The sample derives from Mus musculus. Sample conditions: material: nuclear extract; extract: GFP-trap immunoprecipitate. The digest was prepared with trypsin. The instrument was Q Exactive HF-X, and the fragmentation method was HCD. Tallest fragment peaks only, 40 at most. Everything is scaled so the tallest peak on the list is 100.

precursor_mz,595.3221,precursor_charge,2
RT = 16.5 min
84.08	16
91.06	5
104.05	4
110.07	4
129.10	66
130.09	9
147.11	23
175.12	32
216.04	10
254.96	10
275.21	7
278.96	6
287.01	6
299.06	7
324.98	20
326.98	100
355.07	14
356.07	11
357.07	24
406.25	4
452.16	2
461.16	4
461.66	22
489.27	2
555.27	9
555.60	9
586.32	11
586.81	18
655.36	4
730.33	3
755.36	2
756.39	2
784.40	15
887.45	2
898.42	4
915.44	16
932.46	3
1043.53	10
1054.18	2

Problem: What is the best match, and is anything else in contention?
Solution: QIRQEEMKK
Estimated confidence: secure, 99%

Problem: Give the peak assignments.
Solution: imm K-NH3 = 84.08, imm M = 104.05, y(1)-H2O = 129.10, y(1)-NH3 = 130.09, y(1) = 147.11, y(2) = 275.21, y(3) = 406.25, prec-H2O(2+) = 586.32, prec-NH3(2+) = 586.81, b(5) = 655.36, b(6) = 784.40, b(7)-NH3 = 898.42, b(7) = 915.44, b(8) = 1043.53

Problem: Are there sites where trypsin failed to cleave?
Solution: Count: 2. Location: after R3 and K8.

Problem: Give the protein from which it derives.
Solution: Kinesin-like protein KIF20A (Kif20a, P97329), residues 215 to 223.

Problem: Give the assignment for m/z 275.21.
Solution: The ion at m/z 275.21 is y(2), corresponding to the last 2 residues (KK), charge 1+.